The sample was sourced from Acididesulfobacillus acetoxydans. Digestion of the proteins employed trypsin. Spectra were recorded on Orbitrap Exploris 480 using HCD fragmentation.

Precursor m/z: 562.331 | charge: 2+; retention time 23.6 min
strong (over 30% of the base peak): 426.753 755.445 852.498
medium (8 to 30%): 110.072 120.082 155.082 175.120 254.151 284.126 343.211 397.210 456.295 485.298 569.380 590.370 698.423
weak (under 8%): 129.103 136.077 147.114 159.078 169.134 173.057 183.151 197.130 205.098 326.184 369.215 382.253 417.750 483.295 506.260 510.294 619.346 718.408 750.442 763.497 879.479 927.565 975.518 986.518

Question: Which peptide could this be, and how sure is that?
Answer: ASLPGEILPAR - very high, 99%

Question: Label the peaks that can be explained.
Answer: 155.08 -> internal PG, 159.08 -> b2, 175.12 -> y1, 254.15 -> b3-H2O, 284.13 -> internal PGE, 326.18 -> y3-NH3, 343.21 -> y3, 369.22 -> b4, 397.21 -> internal LPGE, 417.75 -> y8-H2O 2+, 426.75 -> y8 2+, 456.30 -> y4, 483.30 -> y9 2+, 510.29 -> internal PGEIL, 569.38 -> y5, 698.42 -> y6, 755.45 -> y7, 852.50 -> y8

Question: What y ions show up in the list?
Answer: y1, y3, y4, y5, y6, y7, y8 and y9.

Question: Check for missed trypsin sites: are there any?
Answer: No, none.